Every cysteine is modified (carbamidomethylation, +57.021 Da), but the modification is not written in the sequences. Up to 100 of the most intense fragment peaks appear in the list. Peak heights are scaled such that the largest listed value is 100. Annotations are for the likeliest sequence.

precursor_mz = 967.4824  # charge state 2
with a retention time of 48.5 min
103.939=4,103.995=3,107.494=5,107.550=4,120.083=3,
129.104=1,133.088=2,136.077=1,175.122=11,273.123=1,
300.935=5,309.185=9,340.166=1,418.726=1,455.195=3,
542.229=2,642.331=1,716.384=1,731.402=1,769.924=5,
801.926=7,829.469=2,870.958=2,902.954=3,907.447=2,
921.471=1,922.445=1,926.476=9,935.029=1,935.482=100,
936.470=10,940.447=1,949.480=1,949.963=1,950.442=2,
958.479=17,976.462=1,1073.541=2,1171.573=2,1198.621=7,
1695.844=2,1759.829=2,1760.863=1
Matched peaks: {"y_1 +R": 175.122, "y_7": 716.384, "y_8 +I": 829.469, "y_10 +DE": 1073.541, "y_14(2+)": 801.926, "y_16(2+) +SD": 902.954, "b_8": 976.462, "b_16": 1759.829, "y_2-NH3": 273.123, "y_14-CH4SO(2+)": 769.924, "y_16-CH4SO(2+)": 870.958, "b_16-CH4SO": 1695.844, "precursor-CH4SO(2+)": 935.482, "precursor-H2O(2+)": 958.479}
ID: ESDM[Oxidation]ILRDEIANAGLDR, 90%
Modifications: oxidation on M4
Monoisotopic mass: 1932.9211 Da
Error: +15.1 ppm
Bonds covered: 7 of 16
Source protein: GMP synthase [glutamine-hydrolyzing] (guaA, A0A5F0MV55)
Residues: 413-429
Protein's organism: Carnobacterium divergens
Neutral mass: 1932.950 Da

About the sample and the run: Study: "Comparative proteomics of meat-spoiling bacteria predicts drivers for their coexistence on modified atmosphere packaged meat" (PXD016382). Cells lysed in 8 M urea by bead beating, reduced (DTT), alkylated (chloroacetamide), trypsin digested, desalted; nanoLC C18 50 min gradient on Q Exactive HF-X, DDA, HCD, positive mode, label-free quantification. Conditions of this sample: material: bacterial cells; medium: meat simulation medium; time: exponential growth phase. The proteins had been digested by trypsin. Acquisition: HCD on Q Exactive HF-X.